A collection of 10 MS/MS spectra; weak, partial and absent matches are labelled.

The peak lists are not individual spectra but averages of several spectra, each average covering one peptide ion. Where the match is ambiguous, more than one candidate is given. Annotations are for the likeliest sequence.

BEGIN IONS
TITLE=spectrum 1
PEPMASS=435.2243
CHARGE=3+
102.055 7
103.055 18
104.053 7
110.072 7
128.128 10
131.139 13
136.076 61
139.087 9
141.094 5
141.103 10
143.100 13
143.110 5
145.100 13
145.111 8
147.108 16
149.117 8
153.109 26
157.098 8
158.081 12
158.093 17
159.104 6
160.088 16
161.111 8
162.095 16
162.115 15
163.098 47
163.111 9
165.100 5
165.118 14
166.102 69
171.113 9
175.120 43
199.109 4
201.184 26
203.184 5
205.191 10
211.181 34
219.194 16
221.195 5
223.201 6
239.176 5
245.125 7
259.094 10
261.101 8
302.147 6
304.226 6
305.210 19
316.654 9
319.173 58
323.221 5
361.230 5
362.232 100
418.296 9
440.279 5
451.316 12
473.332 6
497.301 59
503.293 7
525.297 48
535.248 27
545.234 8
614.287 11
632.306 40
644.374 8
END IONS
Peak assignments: [(175.120, "y1 +R"), (319.173, "y3 +GS"), (160.088, "y3(2+)"), (535.248, "y5 +TD"), (632.306, "y6 +P"), (316.654, "y6(2+)"), (362.232, "b1 +[iTRAQ8plex]-G"), (525.297, "b2 +Y"), (158.093, "y1-NH3"), (245.125, "y2-NH3"), (302.147, "y3-NH3"), (614.287, "y6-H2O"), (497.301, "a2"), (644.374, "a3"), (171.113, "int. PT-CO"), (199.109, "int. PT"), (136.076, "Y immonium"), (305.210, "whole tag")]
ID: [iTRAQ8plex]-GYFPTDGSR
Reliability: 0.99
Other possibilities: none close
Residues the ladder does not order: T5-D6, G7-S8

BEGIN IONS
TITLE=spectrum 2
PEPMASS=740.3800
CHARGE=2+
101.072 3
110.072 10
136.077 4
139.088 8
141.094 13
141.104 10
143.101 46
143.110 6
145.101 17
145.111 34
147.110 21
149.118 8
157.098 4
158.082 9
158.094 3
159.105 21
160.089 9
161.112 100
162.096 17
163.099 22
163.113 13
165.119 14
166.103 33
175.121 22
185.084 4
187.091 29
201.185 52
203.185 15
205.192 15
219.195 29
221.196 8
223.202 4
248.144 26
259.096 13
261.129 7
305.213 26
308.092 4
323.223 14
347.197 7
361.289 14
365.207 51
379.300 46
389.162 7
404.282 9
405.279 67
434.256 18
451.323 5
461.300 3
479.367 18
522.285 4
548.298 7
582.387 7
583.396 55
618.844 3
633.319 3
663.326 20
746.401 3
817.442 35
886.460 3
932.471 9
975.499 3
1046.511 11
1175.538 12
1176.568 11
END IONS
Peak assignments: [(175.121, "y1 +R"), (633.319, "y6"), (746.401, "y7 +L"), (817.442, "y8 +A"), (932.471, "y9 +N[Deamidated]"), (1046.511, "y10 +N"), (434.256, "b1 +[iTRAQ8plex]-E"), (548.298, "b2 +N"), (663.326, "b3 +N[Deamidated]"), (975.499, "b7"), (158.094, "y1-NH3"), (389.162, "y3-NH3"), (886.460, "b6-H2O"), (305.213, "whole tag")]
ID: [iTRAQ8plex]-ENN[Deamidated]ALGAVC[Carbamidomethyl]AR
Reliability: 0.90
Other possibilities: none close
Residues the ladder does not order: G6-A7, V8-A10

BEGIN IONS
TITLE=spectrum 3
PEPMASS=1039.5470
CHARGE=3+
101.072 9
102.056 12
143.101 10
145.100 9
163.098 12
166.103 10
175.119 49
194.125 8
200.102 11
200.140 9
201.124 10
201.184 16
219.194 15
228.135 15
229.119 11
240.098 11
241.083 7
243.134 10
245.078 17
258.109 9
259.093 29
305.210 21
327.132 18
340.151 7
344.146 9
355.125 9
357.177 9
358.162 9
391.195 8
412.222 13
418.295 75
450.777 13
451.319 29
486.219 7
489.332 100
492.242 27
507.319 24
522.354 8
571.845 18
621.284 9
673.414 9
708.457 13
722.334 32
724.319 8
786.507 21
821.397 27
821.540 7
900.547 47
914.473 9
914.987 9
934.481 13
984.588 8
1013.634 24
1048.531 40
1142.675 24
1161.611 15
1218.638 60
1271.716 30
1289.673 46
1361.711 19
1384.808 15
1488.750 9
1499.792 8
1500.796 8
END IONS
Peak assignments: [(175.119, "y1 +R"), (391.195, "y3 +TD"), (492.242, "y4 +T"), (621.284, "y5 +E"), (722.334, "y6 +T"), (821.397, "y7 +V"), (934.481, "y8 +I"), (1048.531, "y9 +N"), (1161.611, "y10 +L"), (1218.638, "y11 +G"), (1289.673, "y12 +A"), (1488.750, "y14 +QA"), (418.295, "b1 +[iTRAQ8plex]-I"), (489.332, "b2 +A"), (673.414, "b4 +PS"), (786.507, "b5 +I"), (900.547, "b6 +N"), (1013.634, "b7 +I"), (1142.675, "b8 +E"), (1271.716, "b9 +E"), (1384.808, "b10 +L"), (914.473, "y17-H2O(2+)"), (200.102, "int. QA"), (200.140, "int. IN-CO"), (201.124, "int. SI"), (228.135, "int. IN"), (229.119, "int. LD"), (240.098, "int. EQ-H2O"), (241.083, "int. EE-H2O"), (243.134, "int. IE"), (245.078, "int. DE"), (258.109, "int. EQ"), (259.093, "int. EE"), (340.151, "int. ELD-H2O"), (357.177, "int. NIE"), (358.162, "int. ELD"), (412.222, "int. PSIN"), (486.219, "int. NIEE"), (101.072, "Q immonium"), (102.056, "E immonium"), (305.210, "whole tag"), (914.987, "y17-H2O(2+) 13C")]
ID: [iTRAQ8plex]-IAPSINIEELDEQAAGLNIVTETTDR
Reliability: 0.99
Other possibilities: none close
Residues the ladder does not order: P3-S4, D11-E12, Q13-A14, T24-D25

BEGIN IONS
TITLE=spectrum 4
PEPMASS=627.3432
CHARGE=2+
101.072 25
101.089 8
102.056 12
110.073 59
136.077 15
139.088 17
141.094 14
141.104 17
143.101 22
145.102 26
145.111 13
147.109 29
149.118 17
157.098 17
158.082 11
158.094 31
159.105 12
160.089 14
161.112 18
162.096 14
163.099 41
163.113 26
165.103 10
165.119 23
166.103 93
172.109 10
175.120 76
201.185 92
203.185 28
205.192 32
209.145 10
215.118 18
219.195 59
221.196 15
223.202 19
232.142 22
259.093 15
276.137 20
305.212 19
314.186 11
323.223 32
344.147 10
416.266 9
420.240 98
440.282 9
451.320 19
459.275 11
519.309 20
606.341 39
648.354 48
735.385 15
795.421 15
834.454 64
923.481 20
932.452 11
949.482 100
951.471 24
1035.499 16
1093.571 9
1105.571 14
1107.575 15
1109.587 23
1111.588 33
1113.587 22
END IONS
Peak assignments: [(175.120, "y1 +R"), (232.142, "y2 +G"), (459.275, "y4 +QV"), (606.341, "y5 +F"), (735.385, "y6 +E"), (834.454, "y7 +V"), (420.240, "b1 +[iTRAQ8plex]-D"), (519.309, "b2 +V"), (648.354, "b3 +E"), (795.421, "b4 +F"), (923.481, "b5 +Q"), (158.094, "y1-NH3"), (215.118, "y2-NH3"), (314.186, "y3-NH3"), (101.072, "Q immonium"), (102.056, "E immonium"), (305.212, "whole tag")]
ID: [iTRAQ8plex]-DVEFQVGR
Reliability: 0.99
Other possibilities: none close
Residues the ladder does not order: none

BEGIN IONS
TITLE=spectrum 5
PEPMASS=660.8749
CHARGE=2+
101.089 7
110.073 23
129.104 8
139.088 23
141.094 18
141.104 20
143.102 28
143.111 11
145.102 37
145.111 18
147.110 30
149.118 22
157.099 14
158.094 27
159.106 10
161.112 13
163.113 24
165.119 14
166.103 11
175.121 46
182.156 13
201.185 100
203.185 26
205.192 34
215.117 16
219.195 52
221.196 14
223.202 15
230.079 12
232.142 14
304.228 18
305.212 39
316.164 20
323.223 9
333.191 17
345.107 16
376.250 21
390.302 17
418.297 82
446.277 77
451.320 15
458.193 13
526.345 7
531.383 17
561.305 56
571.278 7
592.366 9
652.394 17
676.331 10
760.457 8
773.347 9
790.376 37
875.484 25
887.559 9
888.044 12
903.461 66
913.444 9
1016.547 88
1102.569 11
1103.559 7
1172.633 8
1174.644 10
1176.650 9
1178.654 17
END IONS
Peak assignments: [(175.121, "y1 +R"), (232.142, "y2 +G"), (333.191, "y3 +T"), (446.277, "y4 +I"), (561.305, "y5 +D"), (676.331, "y6 +D"), (790.376, "y7 +N"), (903.461, "y8 +I"), (418.297, "b1 +[iTRAQ8plex]-I"), (531.383, "b2 +I"), (760.457, "b4 +ND"), (875.484, "b5 +D"), (158.094, "y1-NH3"), (215.117, "y2-NH3"), (316.164, "y3-NH3"), (773.347, "y7-NH3"), (390.302, "a1"), (345.107, "int. NDD"), (458.193, "int. INDD"), (305.212, "whole tag")]
ID: [iTRAQ8plex]-IINDDITGR
Reliability: 0.99
Other possibilities: none close
Residues the ladder does not order: none

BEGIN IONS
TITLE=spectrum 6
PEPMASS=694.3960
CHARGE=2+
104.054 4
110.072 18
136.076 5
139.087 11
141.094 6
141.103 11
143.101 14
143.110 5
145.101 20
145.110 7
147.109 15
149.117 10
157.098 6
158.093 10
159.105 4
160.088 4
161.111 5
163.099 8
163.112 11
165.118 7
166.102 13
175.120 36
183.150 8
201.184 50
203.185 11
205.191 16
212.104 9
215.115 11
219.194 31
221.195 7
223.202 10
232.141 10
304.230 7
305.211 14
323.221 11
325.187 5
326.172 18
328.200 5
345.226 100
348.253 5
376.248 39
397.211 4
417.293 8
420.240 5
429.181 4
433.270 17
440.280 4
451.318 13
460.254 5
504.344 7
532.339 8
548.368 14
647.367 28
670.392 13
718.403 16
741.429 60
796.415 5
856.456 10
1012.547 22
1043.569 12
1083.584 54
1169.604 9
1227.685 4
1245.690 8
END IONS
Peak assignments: [(175.120, "y1 +R"), (232.141, "y2 +G"), (345.226, "y3 +I"), (460.254, "y4 +D"), (670.392, "y6 +PI"), (741.429, "y7 +A"), (856.456, "y8 +D"), (1012.547, "y10 +GV"), (376.248, "b1 +[iTRAQ8plex]-A"), (433.270, "b2 +G"), (532.339, "b3 +V"), (647.367, "b4 +D"), (718.403, "b5 +A"), (1043.569, "b8 +PID"), (158.093, "y1-NH3"), (215.115, "y2-NH3"), (328.200, "y3-NH3"), (348.253, "a1"), (504.344, "a3"), (157.098, "int. GV"), (326.172, "int. PID"), (397.211, "int. DAPI"), (305.211, "whole tag")]
ID: [iTRAQ8plex]-AGVDAPIDIGR
Reliability: 0.99
Other possibilities: none close
Residues the ladder does not order: P6-I7

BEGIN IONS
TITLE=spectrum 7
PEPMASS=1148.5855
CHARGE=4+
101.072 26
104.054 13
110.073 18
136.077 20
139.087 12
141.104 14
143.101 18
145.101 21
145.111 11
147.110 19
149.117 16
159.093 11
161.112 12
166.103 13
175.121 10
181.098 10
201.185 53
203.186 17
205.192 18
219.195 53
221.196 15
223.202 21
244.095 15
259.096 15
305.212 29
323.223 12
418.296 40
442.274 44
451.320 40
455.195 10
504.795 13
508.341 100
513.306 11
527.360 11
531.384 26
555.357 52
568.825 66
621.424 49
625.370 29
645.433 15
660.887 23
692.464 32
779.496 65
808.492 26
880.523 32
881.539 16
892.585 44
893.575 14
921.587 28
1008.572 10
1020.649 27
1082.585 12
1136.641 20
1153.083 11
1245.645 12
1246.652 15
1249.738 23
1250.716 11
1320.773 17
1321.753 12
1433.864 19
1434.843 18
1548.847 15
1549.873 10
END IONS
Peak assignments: [(451.320, "y1 +K[iTRAQ8plex]"), (508.341, "y2 +G"), (621.424, "y3 +L"), (692.464, "y4 +A"), (779.496, "y5 +S"), (892.585, "y6 +I"), (442.274, "b1 +[iTRAQ8plex]-H"), (555.357, "b2 +L"), (880.523, "b5 +PLD"), (1008.572, "b7 +GA"), (504.795, "b7(2+)"), (1136.641, "b8 +Q"), (568.825, "b8(2+)"), (1249.738, "b9 +I"), (625.370, "b9(2+)"), (1320.773, "b10 +A"), (660.887, "b10(2+)"), (1433.864, "b11 +L"), (1153.083, "b19(2+)"), (527.360, "a2"), (244.095, "int. EN"), (101.072, "Q immonium"), (104.054, "M immonium"), (110.073, "H immonium"), (305.212, "whole tag"), (881.539, "b5 13C"), (893.575, "y6 13C")]
ID: [iTRAQ8plex]-HLPLDGAQIALN[Deamidated]GQEAENQFVGC[Carbamidomethyl]NC[Carbamidomethyl]GIMDQLISALGK[iTRAQ8plex]
Reliability: 0.75
Other possibilities: [iTRAQ8plex]-HLPLDGAQIALNGQEAEN[Deamidated]QFVGC[Carbamidomethyl]NC[Carbamidomethyl]GIMDQLISALGK[iTRAQ8plex], 0.10; other, 0.15
The fragments leave the site open.

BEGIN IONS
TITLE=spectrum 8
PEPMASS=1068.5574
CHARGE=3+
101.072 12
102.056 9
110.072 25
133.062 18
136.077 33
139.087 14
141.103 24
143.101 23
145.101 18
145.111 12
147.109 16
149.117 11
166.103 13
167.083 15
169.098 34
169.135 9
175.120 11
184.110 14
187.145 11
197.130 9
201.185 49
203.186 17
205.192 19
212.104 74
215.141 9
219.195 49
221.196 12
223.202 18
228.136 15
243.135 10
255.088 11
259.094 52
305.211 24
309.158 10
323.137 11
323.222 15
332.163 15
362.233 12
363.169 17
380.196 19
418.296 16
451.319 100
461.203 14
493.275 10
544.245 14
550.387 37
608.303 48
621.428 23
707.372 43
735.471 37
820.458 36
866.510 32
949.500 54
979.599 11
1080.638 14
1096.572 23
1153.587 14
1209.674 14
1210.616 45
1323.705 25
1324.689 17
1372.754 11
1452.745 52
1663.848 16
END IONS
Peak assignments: [(451.319, "y1 +K[iTRAQ8plex]"), (550.387, "y2 +V"), (621.428, "y3 +A"), (735.471, "y4 +N"), (866.510, "y5 +M"), (979.599, "y6 +L"), (1080.638, "y7 +T"), (1209.674, "y8 +E"), (1372.754, "y9 +Y"), (362.233, "b1 +[iTRAQ8plex]-G"), (493.275, "b2 +M"), (608.303, "b3 +D"), (707.372, "b4 +V"), (820.458, "b5 +L"), (949.500, "b6 +E"), (1096.572, "b7 +F"), (1153.587, "b8 +G"), (1210.616, "b9 +G"), (1323.705, "b10 +I"), (1452.745, "b11 +E"), (1663.848, "b13 +PN"), (141.103, "int. PA-CO"), (169.098, "int. PA"), (184.110, "int. PN-CO"), (187.145, "int. TL-CO"), (197.130, "int. TL-H2O"), (212.104, "int. PN"), (215.141, "int. TL"), (228.136, "int. GGI"), (243.135, "int. LE"), (309.158, "int. PNP"), (332.163, "int. PAY"), (380.196, "int. PNPA"), (461.203, "int. PAYE"), (102.056, "E immonium"), (136.077, "Y immonium"), (305.211, "whole tag"), (1324.689, "b10 13C")]
ID: [iTRAQ8plex]-GMDVLEFGGIEPNPAYETLMNAVK[iTRAQ8plex]
Reliability: 0.99
Other possibilities: none close
Residues the ladder does not order: P12-N13, P14-A15

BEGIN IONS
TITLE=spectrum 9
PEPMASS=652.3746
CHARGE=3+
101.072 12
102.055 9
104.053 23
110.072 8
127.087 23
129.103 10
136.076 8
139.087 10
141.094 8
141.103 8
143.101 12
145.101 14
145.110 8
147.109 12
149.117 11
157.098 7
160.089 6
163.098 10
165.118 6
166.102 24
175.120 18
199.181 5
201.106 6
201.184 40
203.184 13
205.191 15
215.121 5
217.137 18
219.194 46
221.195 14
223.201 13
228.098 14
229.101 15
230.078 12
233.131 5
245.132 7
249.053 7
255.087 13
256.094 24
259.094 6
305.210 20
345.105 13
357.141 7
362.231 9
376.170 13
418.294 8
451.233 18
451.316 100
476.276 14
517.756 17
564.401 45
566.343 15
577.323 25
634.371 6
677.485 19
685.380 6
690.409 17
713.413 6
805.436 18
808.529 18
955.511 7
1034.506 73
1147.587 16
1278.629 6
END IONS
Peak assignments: [(451.316, "y1 +K[iTRAQ8plex]"), (564.401, "y2 +I"), (677.485, "y3 +L"), (808.529, "y4 +M"), (362.231, "b1 +[iTRAQ8plex]-G"), (476.276, "b2 +N"), (577.323, "b3 +T"), (690.409, "b4 +L"), (805.436, "b5 +D"), (1034.506, "b7 +ND"), (1147.587, "b8 +I"), (1278.629, "b9 +M"), (345.105, "int. DND"), (104.053, "M immonium"), (305.210, "whole tag")]
ID: [iTRAQ8plex]-GNTLDNDIMLIK[iTRAQ8plex]
Reliability: 0.99
Other possibilities: none close
Residues the ladder does not order: N6-D7

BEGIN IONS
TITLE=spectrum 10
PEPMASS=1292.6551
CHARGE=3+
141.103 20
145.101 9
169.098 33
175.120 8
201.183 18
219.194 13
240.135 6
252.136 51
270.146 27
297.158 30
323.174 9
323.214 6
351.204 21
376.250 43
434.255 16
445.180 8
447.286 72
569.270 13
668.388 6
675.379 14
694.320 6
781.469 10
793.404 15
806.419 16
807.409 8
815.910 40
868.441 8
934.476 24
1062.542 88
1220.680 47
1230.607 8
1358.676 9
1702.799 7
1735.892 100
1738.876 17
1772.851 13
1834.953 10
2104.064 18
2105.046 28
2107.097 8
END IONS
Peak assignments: [(175.120, "y1 +R"), (668.388, "y6"), (781.469, "y7 +I"), (1220.680, "y12"), (1735.892, "y17"), (868.441, "y17(2+)"), (1834.953, "y18 +V"), (2104.064, "y21 +PAT"), (376.250, "b1 +[iTRAQ8plex]-A"), (447.286, "b2 +A"), (675.379, "b4 +PM"), (806.419, "b5 +M"), (934.476, "b6 +Q"), (1062.542, "b7 +Q"), (1230.607, "b9 +PA"), (1358.676, "b10 +Q"), (1772.851, "b15"), (141.103, "int. AP-CO"), (169.098, "int. AP"), (240.135, "int. AAP"), (252.136, "int. PAT-H2O"), (270.146, "int. PAT"), (297.158, "int. QPA"), (445.180, "int. PSME"), (569.270, "int. PAQSNA"), (807.409, "b5 13C"), (2105.046, "y21 13C")]
ID: [iTRAQ8plex]-AAPMMQQPAQSNAAAPATVPSMEAPAAAEISGHIVR
Reliability: 0.90
Other possibilities: none close
Residues the ladder does not order: P3-M4, P8-A9, S11-A15, P16-T18, P20-A24, P25-E29, S31-V35

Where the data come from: Organism(s): Escherichia coli. Fragment ions were generated by HCD.